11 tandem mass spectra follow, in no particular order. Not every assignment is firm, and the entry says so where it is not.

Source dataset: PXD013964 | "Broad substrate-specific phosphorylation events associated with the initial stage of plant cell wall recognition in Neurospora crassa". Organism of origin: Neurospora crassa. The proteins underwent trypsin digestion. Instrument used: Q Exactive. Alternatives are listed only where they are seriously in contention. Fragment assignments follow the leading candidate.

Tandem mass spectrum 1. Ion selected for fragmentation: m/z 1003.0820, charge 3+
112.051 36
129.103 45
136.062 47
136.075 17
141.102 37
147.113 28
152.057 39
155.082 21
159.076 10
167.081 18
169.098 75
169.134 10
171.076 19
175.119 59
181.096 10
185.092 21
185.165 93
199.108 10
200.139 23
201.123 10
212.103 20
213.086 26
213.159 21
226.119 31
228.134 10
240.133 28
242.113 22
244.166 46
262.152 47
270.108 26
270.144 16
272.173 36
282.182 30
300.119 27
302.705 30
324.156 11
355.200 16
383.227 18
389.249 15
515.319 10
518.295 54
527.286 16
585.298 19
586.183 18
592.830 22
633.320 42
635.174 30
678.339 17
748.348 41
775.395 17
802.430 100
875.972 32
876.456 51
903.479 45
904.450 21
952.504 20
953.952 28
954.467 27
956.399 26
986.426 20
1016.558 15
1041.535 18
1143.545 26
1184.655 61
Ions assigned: [(147.113, "y1"), (802.430, "y7"), (903.479, "y8"), (1016.558, "y9"), (1184.655, "y11"), (592.830, "y11++"), (213.159, "b2"), (129.103, "y1-H2O"), (185.165, "a2"), (240.133, "internal APA"), (270.144, "internal TAP"), (282.182, "internal PAL"), (300.119, "internal PDS"), (383.227, "internal PALT"), (527.286, "internal PATEK")]
Ranked matches:
  LVPDSDS(+79.97)DS(+79.97)DSDADATAPALTPATEKEK as its M+1 isotope: 0.10
  LVPDS(+79.97)DS(+79.97)DSDSDADATAPALTPATEKEK as its M+1 isotope: 0.05
  LVPDS(+79.97)DSDS(+79.97)DSDADATAPALTPATEKEK as its M+1 isotope: 0.05
  LVPDSDS(+79.97)DSDS(+79.97)DADATAPALTPATEKEK as its M+1 isotope: 0.05
Too few site-determining ions to place the modification firmly.

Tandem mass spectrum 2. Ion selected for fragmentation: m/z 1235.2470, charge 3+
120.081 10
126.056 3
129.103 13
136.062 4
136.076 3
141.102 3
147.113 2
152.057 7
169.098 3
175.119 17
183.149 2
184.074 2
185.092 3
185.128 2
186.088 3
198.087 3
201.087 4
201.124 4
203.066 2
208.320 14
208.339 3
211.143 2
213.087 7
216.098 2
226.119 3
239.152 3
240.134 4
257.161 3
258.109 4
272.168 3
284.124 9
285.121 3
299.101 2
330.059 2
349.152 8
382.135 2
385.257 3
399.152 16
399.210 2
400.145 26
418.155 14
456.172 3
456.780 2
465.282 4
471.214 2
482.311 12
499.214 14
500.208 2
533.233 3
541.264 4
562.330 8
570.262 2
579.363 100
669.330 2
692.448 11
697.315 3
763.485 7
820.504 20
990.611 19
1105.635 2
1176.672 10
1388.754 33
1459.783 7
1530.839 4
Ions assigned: [(175.119, "y1"), (385.257, "y3"), (482.311, "y4"), (579.363, "y5"), (692.448, "y6"), (763.485, "y7"), (820.504, "y8"), (990.611, "y10"), (1105.635, "y11"), (1176.672, "y12"), (1388.754, "y14"), (1459.783, "y15"), (1530.839, "y16"), (203.066, "b2"), (418.155, "b4"), (465.282, "y4-NH3"), (562.330, "y5-NH3"), (299.101, "b3-H2O"), (400.145, "b4-H2O"), (499.214, "b5-H2O"), (141.102, "internal AP-CO"), (169.098, "internal AP"), (183.149, "internal LP-CO"), (185.092, "internal PD-CO"), (185.128, "internal LA"), (198.087, "internal NT-H2O"), (201.087, "internal AE"), (201.124, "internal TV"), (211.143, "internal LP"), (213.087, "internal PD"), (216.098, "internal NT"), (240.134, "internal AAP"), (257.161, "internal QK"), (258.109, "internal EQ"), (284.124, "internal APD"), (399.152, "internal PDAD"), (456.172, "internal PDADG"), (120.081, "imm F")]
Ranked matches:
  DSNTVGFAEQKPNNDS(+79.97)STSLAAPDADGLGALPPPIR as its M+1 isotope: 0.25
  DSNTVGFAEQKPNNDSS(+79.97)TSLAAPDADGLGALPPPIR as its M+1 isotope: 0.25
  DSNTVGFAEQKPNNDSSTS(+79.97)LAAPDADGLGALPPPIR as its M+1 isotope: 0.20
  DSNTVGFAEQKPNNDSST(+79.97)SLAAPDADGLGALPPPIR as its M+1 isotope: 0.15
Too few site-determining ions to place the modification firmly.
Species: Neurospora crassa

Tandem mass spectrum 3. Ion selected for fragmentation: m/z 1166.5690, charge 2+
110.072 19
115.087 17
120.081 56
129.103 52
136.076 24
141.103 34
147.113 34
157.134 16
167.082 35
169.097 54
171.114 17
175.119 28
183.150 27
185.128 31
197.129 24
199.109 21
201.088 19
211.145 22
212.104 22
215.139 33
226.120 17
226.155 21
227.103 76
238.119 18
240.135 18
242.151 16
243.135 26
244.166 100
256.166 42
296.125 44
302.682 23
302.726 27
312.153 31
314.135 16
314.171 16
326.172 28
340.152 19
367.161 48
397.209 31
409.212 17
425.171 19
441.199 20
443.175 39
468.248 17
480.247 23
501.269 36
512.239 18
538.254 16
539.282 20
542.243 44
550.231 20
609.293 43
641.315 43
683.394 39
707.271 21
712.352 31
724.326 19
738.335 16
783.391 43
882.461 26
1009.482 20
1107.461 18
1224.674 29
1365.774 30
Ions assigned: [(147.113, "y1"), (244.166, "y2"), (1224.674, "y12"), (169.097, "b2"), (707.271, "b6"), (1107.461, "b10"), (129.103, "y1-H2O"), (226.155, "y2-H2O"), (238.119, "b3-H3PO4"), (367.161, "b4-H3PO4"), (480.247, "b5-H3PO4"), (609.293, "b6-H3PO4"), (1009.482, "b10-H3PO4"), (141.103, "a2"), (242.151, "internal VAA"), (296.125, "internal PES-H2O"), (314.135, "internal PES"), (314.171, "internal LEA"), (326.172, "internal VPE"), (443.175, "internal PESE"), (542.243, "internal PESEV"), (641.315, "internal PESEVV")]
Ranked matches:
  APS(+79.97)ELEAETVPESEVVAAVVPK as its M+1 isotope: 0.85
Mods: phosphorylation on S3; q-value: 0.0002; Species: Neurospora crassa

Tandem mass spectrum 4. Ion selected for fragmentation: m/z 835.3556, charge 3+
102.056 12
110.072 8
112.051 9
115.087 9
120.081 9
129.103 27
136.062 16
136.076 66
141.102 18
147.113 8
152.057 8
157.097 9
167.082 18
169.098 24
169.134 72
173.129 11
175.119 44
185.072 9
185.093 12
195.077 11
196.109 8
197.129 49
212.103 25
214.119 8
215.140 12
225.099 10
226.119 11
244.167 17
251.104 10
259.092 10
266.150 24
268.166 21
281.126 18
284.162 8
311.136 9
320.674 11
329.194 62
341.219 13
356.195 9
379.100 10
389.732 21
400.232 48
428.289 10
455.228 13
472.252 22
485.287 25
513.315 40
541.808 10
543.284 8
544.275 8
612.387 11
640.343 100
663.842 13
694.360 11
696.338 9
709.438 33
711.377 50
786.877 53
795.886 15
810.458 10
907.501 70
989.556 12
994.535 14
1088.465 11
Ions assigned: [(175.119, "y1"), (472.252, "y4"), (543.284, "y5"), (640.343, "y6"), (320.674, "y6++"), (711.377, "y7"), (356.195, "y7++"), (810.458, "y8"), (907.501, "y9"), (994.535, "y10"), (212.103, "b2"), (379.100, "b3"), (455.228, "y4-NH3"), (694.360, "y7-NH3"), (195.077, "b2-NH3"), (281.126, "b3-H3PO4"), (696.338, "b7-H3PO4"), (266.150, "internal PAP"), (268.166, "internal PVA"), (284.162, "internal SPV"), (102.056, "imm E"), (136.076, "imm Y")]
Ranked matches:
  NPS(+79.97)SQSLNS(+79.97)VGDYSPVAPAPAER as its M+1 isotope: 0.30
  NPSSQS(+79.97)LNS(+79.97)VGDYSPVAPAPAER as its M+1 isotope: 0.15
  NPSS(+79.97)QSLNS(+79.97)VGDYSPVAPAPAER as its M+1 isotope: 0.10
  NPS(+79.97)SQSLNSVGDY(+79.97)SPVAPAPAER as its M+1 isotope: 0.05
Too few site-determining ions to place the modification firmly.

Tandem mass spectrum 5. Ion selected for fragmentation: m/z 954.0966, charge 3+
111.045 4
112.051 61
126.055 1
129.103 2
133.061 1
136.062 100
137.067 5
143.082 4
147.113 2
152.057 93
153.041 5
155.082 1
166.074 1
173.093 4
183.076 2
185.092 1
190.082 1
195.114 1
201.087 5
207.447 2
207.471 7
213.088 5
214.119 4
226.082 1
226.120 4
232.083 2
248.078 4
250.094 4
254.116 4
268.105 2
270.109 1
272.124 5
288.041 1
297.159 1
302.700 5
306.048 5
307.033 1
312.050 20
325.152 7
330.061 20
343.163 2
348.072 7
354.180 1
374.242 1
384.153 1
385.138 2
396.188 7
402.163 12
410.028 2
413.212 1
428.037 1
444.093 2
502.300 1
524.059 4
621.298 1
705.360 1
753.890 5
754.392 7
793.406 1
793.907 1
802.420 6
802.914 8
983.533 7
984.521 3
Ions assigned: [(147.113, "y1"), (374.242, "y4"), (502.300, "y5"), (983.533, "y9"), (705.360, "y13++"), (753.890, "y14++"), (802.420, "y15++"), (129.103, "y1-H2O"), (793.406, "y15-H2O++"), (793.907, "y15-NH3++"), (754.392, "y14++ isotope")]
Ranked matches:
  T(+79.97)M(+15.99)THTATSNTNPPPSNQPQQQQGGIK as its M+1 isotope: 0.30
  TM(+15.99)THT(+79.97)ATSNTNPPPSNQPQQQQGGIK as its M+1 isotope: 0.10
  TM(+15.99)THTATSNT(+79.97)NPPPSNQPQQQQGGIK as its M+1 isotope: 0.10
  TM(+15.99)T(+79.97)HTATSNTNPPPSNQPQQQQGGIK as its M+1 isotope: 0.05
Too few site-determining ions to place the modification firmly.

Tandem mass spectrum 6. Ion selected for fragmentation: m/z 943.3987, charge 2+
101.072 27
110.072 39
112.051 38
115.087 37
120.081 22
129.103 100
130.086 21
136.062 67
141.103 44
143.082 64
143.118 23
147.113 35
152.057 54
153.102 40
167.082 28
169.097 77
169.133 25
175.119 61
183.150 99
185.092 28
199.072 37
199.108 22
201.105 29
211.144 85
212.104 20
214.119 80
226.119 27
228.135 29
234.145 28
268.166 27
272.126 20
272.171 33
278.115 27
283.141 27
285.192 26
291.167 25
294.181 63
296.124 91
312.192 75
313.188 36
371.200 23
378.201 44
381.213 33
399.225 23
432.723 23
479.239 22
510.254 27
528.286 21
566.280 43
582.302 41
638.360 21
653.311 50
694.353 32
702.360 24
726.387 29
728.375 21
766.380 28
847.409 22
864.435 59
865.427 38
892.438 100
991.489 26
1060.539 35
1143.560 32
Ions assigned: [(147.113, "y1"), (234.145, "y2"), (291.167, "y3"), (378.201, "y4"), (566.280, "y6"), (653.311, "y7"), (129.103, "y1-H2O"), (130.086, "y1-NH3"), (892.438, "y10-H3PO4"), (199.072, "b2-H3PO4"), (296.124, "b3-H3PO4"), (510.254, "b5-H3PO4"), (294.181, "internal PLT-H2O"), (312.192, "internal PLT")]
Ranked matches:
  ES(+79.97)PLTTSVGS(+79.97)LSSTSGSK as its M+1 isotope: 0.50
  ESPLT(+79.97)TSVGS(+79.97)LSSTSGSK as its M+1 isotope: 0.20
  ES(+79.97)PLTTS(+79.97)VGSLSSTSGSK as its M+1 isotope: 0.05
  ESPLTT(+79.97)SVGS(+79.97)LSSTSGSK as its M+1 isotope: 0.05
Too few site-determining ions to place the modification firmly.
Species: Neurospora crassa

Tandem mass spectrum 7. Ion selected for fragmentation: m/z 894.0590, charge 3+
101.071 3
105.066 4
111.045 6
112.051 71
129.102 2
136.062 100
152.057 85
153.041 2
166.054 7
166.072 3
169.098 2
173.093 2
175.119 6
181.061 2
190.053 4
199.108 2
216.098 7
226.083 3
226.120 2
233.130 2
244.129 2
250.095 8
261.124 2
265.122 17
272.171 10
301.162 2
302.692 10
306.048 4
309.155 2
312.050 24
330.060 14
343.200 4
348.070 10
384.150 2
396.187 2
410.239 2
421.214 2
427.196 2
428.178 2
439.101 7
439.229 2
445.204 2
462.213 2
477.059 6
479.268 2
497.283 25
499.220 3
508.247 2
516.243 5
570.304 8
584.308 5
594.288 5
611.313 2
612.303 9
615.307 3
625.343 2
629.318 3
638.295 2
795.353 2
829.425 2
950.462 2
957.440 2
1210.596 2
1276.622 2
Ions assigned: [(175.119, "y1"), (497.283, "y4"), (625.343, "y5"), (216.098, "b2"), (612.303, "b6"), (396.187, "b4-H2O"), (594.288, "b6-H2O"), (584.308, "a6"), (101.071, "imm Q")]
Ranked matches:
  SQPTPTQSAGNGAQPY(+79.97)NM(+15.99)QQPPQR as its M+1 isotope: 0.25
  SQPTPTQS(+79.97)AGNGAQPYNM(+15.99)QQPPQR as its M+1 isotope: 0.15
  SQPT(+79.97)PTQSAGNGAQPYNM(+15.99)QQPPQR as its M+1 isotope: 0.10
Too few site-determining ions to place the modification firmly.

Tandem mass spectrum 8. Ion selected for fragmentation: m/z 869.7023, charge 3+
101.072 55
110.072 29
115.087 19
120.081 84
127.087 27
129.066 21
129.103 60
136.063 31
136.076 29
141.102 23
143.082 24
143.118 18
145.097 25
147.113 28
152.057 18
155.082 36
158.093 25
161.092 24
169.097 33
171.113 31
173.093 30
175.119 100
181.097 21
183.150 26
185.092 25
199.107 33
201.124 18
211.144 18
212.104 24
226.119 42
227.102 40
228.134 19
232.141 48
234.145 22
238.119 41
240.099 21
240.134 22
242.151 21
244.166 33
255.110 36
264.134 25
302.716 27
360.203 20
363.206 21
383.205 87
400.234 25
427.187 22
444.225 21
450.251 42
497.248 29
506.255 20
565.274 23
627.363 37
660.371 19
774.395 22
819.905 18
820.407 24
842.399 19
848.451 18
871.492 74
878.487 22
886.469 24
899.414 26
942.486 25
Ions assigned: [(175.119, "y1"), (232.141, "y2"), (450.251, "y4"), (565.274, "y5"), (173.093, "b2"), (158.093, "y1-NH3"), (899.414, "y9-CH4SO"), (155.082, "b2-H2O"), (145.097, "a2"), (228.134, "internal GLG"), (101.072, "imm Q"), (110.072, "imm H"), (120.081, "imm F")]
Ranked matches:
  TASGQSAQQQGLGGS(+79.97)GFGGM(+15.99)HDAFGR as its M+2 isotope: 0.30
  TASGQS(+79.97)AQQQGLGGSGFGGM(+15.99)HDAFGR as its M+2 isotope: 0.05
Too few site-determining ions to place the modification firmly.

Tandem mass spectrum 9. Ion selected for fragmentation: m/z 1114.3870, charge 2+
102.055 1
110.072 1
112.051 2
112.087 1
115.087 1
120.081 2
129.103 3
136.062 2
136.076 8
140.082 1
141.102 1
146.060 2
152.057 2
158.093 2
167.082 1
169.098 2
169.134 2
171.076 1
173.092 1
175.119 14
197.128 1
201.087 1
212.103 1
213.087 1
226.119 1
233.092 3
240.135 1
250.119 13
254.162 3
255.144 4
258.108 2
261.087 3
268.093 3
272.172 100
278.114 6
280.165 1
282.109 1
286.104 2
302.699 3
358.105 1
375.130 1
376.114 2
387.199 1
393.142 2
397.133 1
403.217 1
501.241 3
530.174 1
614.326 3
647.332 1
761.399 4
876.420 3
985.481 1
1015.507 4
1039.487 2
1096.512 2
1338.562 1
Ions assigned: [(175.119, "y1"), (272.172, "y2"), (387.199, "y3"), (501.241, "y4"), (614.326, "y5"), (761.399, "y6"), (876.420, "y7"), (1039.487, "y8"), (278.114, "b2"), (393.142, "b3"), (158.093, "y1-NH3"), (254.162, "y2-H2O"), (255.144, "y2-NH3"), (1338.562, "y11-H3PO4"), (261.087, "b2-NH3"), (375.130, "b3-H2O"), (376.114, "b3-NH3"), (250.119, "a2"), (213.087, "internal DP"), (102.055, "imm E"), (112.087, "imm R-NH3"), (120.081, "imm F"), (136.076, "imm Y")]
Ranked matches:
  NYDS(+79.97)TEDS(+79.97)DYDFINDPR as its M+2 isotope: 0.65
  NYDST(+79.97)EDS(+79.97)DYDFINDPR as its M+2 isotope: 0.30
Too few site-determining ions to place the modification firmly.
Species: Neurospora crassa

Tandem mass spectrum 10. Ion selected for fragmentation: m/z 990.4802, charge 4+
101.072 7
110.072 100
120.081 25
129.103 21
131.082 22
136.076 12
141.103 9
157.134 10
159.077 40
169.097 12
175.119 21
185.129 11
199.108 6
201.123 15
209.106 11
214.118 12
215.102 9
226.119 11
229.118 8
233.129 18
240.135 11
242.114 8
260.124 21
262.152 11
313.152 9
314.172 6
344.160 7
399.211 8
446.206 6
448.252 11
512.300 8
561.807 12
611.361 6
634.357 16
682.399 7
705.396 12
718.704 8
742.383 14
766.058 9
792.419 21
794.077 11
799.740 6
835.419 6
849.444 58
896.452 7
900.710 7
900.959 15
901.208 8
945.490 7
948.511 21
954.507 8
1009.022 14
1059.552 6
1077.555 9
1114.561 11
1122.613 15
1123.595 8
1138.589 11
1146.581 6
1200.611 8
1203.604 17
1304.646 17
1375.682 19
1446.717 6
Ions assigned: [(175.119, "y1"), (262.152, "y2"), (448.252, "y4"), (634.357, "y6"), (705.396, "y7"), (792.419, "y8"), (849.444, "y9"), (948.511, "y10"), (1077.555, "y11"), (159.077, "b2"), (260.124, "b3"), (1138.589, "b22++"), (1059.552, "y11-H2O"), (1146.581, "y12-H3PO4"), (1203.604, "y13-H3PO4"), (1304.646, "y14-H3PO4"), (1375.682, "y15-H3PO4"), (1446.717, "y16-H3PO4"), (242.114, "b3-H2O"), (131.082, "a2"), (157.134, "internal AI-CO"), (185.129, "internal AI"), (199.108, "internal TP"), (201.123, "internal EV-CO"), (229.118, "internal EV"), (446.206, "internal PYGQ"), (101.072, "imm Q"), (110.072, "imm H"), (136.076, "imm Y")]
Ranked matches:
  SATPYGQNHAGSAIPRPVLETQHAATGS(+79.97)EVGSASVSVSR as its M+2 isotope: 0.85
Mods: phosphorylation on S28; Species: Neurospora crassa

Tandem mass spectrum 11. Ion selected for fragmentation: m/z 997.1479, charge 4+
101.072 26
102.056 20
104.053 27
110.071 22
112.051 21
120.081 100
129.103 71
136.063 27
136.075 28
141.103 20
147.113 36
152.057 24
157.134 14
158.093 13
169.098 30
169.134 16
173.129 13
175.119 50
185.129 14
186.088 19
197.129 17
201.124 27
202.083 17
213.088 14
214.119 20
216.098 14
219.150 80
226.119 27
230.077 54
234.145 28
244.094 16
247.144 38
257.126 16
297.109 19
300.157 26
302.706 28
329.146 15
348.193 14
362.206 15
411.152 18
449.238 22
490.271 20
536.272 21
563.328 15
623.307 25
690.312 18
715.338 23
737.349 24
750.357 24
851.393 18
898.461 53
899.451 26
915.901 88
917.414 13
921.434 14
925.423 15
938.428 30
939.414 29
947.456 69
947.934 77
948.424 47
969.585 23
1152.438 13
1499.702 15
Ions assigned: [(147.113, "y1"), (234.145, "y2"), (362.206, "y4"), (449.238, "y5"), (536.272, "y6"), (623.307, "y7"), (737.349, "y8"), (851.393, "y9"), (938.428, "y10"), (1152.438, "y22++"), (247.144, "b2"), (348.193, "b3"), (921.434, "b9"), (129.103, "y1-H2O"), (690.312, "b7-H2O"), (219.150, "a2"), (216.098, "internal SGA"), (300.157, "internal AID"), (101.072, "imm Q"), (102.056, "imm E"), (104.053, "imm M"), (110.071, "imm H"), (120.081, "imm F")]
Ranked matches:
  FVTSDGTVNMQDSAIDDEVHMS(+79.97)GDEGDNSNNSSSGASK as its M+1 isotope: 0.40
  FVTSDGTVNMQDS(+79.97)AIDDEVHMSGDEGDNSNNSSSGASK as its M+1 isotope: 0.40
Too few site-determining ions to place the modification firmly.